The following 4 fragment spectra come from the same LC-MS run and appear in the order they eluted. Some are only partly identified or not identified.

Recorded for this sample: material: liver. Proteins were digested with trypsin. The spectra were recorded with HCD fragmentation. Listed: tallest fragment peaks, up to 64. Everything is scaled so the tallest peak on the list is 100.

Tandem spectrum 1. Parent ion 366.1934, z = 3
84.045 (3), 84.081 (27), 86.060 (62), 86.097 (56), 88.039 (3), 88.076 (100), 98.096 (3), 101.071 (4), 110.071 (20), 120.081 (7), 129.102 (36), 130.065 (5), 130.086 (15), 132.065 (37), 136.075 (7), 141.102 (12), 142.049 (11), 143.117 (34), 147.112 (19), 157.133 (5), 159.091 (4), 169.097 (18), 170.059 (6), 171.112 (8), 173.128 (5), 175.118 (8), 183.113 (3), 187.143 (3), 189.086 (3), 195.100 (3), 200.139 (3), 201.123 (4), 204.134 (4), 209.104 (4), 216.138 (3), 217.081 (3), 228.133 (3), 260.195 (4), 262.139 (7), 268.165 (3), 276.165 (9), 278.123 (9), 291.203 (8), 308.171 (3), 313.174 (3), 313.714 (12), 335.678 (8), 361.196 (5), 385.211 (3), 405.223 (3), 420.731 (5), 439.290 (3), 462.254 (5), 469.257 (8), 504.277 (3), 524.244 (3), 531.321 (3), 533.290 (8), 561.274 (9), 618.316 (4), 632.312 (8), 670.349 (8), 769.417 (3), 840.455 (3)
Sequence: IGFTGSTEVGK via the M+1 peak, probability 30%
Observed mass: 1095.558 Da (M+1 peak)
Peak assignments:
ion	m/z
y1 +K	147.112
y2 +G	204.134
y5 +TEV	533.290
b2 +IG	171.112
y1-H2O	129.102
y1-NH3	130.086
a2	143.117
imm. E-H2O	84.045
imm. K-NH3	84.081
imm. L/I	86.097
imm. F	120.081

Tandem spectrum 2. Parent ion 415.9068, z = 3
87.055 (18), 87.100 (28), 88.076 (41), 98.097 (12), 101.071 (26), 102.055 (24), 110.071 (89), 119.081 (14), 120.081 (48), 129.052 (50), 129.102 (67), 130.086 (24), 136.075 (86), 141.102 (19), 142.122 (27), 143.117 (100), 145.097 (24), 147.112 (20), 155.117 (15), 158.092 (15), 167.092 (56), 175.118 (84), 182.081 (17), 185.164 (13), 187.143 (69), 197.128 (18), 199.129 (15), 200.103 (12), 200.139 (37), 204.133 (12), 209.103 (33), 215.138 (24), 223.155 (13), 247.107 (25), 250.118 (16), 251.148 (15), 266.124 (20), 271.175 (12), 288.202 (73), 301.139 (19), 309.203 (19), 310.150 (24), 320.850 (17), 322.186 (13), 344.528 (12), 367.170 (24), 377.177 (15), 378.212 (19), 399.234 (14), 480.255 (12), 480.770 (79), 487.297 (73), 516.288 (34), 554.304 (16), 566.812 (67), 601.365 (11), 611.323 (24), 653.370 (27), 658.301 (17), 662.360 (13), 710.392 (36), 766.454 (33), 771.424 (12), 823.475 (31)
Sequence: ITAH[+57.0215]LVHELR, probability 55%; or ITAHLVH[+57.0215]ELR, probability 15%
The site of the modification is ambiguous.
Observed mass: 1244.699 Da
Peak assignments for the leading candidate:
ion	m/z
y1 +R	175.118
y2 +L	288.202
y4 +HE	554.304
y5 +V	653.370
y6 +L	766.454
y7²⁺ +H[+57.0215]	480.770
y7³⁺	320.850
y8²⁺ +A	516.288
y8³⁺	344.528
y9²⁺ +T	566.812
y9³⁺	378.212
b2 +IT	215.138
b4 +AH[+57.0215]	480.255
y1-NH3	158.092
y2-NH3	271.175
y3-H2O	399.234
b2-H2O	197.128
a2	187.143
int TAH[+57.0215]	367.170
imm. E	102.055
imm. H	110.071

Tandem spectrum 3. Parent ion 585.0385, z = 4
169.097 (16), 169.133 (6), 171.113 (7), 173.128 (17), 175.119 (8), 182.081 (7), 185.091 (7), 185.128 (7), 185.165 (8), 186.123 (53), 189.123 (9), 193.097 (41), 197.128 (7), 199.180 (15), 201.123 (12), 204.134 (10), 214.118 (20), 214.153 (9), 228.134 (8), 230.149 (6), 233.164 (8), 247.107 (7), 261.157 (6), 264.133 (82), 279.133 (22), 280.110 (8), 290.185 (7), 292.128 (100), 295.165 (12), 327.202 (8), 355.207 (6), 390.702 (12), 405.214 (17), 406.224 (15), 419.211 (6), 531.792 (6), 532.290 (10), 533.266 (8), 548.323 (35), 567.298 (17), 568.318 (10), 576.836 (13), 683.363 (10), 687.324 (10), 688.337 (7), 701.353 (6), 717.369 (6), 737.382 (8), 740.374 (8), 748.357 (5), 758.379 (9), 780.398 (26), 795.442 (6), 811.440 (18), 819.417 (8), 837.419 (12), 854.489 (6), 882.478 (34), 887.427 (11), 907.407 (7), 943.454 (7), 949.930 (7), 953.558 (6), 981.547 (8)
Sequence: NVIIWGNH[+57.0215]SSTQYPDVNHAK, probability 20%; or NVIIWGNHSSTQYPD[+57.0215]VNHAK, probability 15%
The site of the modification is ambiguous.
Observed mass: 2336.125 Da
Peak assignments for the leading candidate:
ion	m/z
y3 +HAK	355.207
y5 +VN	568.318
y7 +PD	780.398
y7²⁺	390.702
y8 +Y	943.454
b2 +NV	214.118
b3 +I	327.202
y2-NH3	201.123
a2	186.123

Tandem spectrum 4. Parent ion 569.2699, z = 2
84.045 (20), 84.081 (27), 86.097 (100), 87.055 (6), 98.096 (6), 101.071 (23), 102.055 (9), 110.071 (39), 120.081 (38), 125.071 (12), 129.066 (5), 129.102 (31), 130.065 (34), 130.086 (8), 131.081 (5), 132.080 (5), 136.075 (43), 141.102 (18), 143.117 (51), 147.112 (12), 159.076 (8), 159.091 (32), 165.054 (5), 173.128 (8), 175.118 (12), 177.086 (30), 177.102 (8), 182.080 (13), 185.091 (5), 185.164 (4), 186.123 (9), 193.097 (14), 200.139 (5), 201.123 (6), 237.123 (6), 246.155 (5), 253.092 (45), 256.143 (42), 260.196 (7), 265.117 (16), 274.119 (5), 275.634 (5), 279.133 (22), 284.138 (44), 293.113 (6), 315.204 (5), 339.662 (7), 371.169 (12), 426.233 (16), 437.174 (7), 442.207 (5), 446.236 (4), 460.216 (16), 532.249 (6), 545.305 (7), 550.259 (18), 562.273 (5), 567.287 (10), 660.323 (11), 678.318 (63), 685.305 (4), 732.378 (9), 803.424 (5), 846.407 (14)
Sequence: HDPSLQPWSA, probability 98%
Theoretical neutral mass: 1136.5251 Da; Observed mass: 1136.525 Da
Peak assignments:
ion	m/z
y2 +SA	177.086
y4 +PW	460.216
b2 +HD	253.092
b4 +PS	437.174
b5 +L	550.259
b5²⁺	275.634
b6 +Q	678.318
b6²⁺	339.662
y2-H2O	159.076
y4-H2O	442.207
b5-H2O	532.249
int PWS	371.169
int PSLQ	426.233
imm. Q-NH3	84.045
imm. L/I	86.097
imm. Q	101.071
imm. H	110.071
imm. W	159.091